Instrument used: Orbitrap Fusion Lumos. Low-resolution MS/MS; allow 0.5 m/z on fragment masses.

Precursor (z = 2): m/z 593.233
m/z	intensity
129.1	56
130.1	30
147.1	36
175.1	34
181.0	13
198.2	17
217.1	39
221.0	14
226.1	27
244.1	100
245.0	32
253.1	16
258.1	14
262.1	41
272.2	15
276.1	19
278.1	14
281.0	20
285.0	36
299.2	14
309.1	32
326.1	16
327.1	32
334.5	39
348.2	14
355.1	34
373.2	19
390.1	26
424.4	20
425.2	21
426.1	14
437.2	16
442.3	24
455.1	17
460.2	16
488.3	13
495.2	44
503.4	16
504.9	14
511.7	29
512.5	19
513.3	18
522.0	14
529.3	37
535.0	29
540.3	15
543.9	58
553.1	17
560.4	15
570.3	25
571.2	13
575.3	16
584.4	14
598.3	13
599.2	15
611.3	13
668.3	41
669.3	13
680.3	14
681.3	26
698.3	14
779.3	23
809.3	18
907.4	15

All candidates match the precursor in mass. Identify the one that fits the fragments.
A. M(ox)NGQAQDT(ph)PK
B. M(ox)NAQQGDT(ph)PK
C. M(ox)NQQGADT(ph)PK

C fits best. A count of matched b and y ions gives 7 for A, 6 for B and 10 for C.

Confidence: 99%
Assigned peaks: 244.1 is y2, 543.9 is precursor-H3PO4++, 129.1 is y1-H2O, 262.1 is b2, 668.3 is y6, 147.1 is y1, 327.1 is y3-H3PO4, 226.1 is y2-H2O, 390.1 is b3, 570.3 is y6-H3PO4, 442.3 is y4-H3PO4, 779.3 is y7-NH3, 425.2 is y3, 575.3 is b5, 540.3 is y4, 698.3 is y7-H3PO4, 584.4 is precursor-H2O++, 669.3 is y6 isotope, 611.3 is y5